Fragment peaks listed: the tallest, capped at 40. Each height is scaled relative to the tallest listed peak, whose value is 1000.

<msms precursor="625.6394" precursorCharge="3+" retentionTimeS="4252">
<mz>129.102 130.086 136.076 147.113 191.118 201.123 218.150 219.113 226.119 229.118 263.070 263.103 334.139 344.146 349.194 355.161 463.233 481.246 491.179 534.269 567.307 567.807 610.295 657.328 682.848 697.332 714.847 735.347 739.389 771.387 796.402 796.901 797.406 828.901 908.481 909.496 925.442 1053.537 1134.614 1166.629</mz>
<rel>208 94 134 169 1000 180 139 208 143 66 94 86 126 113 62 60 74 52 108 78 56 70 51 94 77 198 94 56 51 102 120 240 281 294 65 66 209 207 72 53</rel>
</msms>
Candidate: AFDIDM(ox)IKEVYANMAK
ID confidence: 99%
PTMs: oxidation on M6 | Error: +0.5 ppm | Intensity explained: 88% | Bond coverage: 14 of 15 | Residues whose order the peaks leave open: A1-F2
Explained peaks:
129.10 y_1-H2O
130.09 y_1-NH3
136.08 immonium Y
147.11 y_1
191.12 a_2
201.12 y_2-NH3
218.15 y_2
219.11 b_2
229.12 internal-DI
263.07 internal-DM(ox)
263.10 internal-FD
334.14 b_3
344.15 internal-DID
349.19 y_3
463.23 y_4
491.18 internal-DIDM(ox)
534.27 y_5
657.33 y_11++
682.85 y_12-CH4SO++
697.33 y_6
714.85 y_12++
739.39 y_13-CH4SO++
771.39 y_13++
796.40 y_7
796.90 y_14-CH4SO++
797.41 y_14-CH4SO++ isotope
828.90 y_14++
925.44 y_8
1053.54 y_9
1166.63 y_10

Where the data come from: Sample source (organism): Maribacter sp. MAR_2009_72. Sample conditions: strain: MAR_2009_72 (DSM 29384); material: cells; medium: HaHa_100V with 0.3 g/L casamino acids; treatment: galactose; dose: 2 g/L; time: harvest at OD600 0.25. Proteolysis was carried out with trypsin. For these measurements the instrument was Q Exactive HF and fragmentation was done by HCD.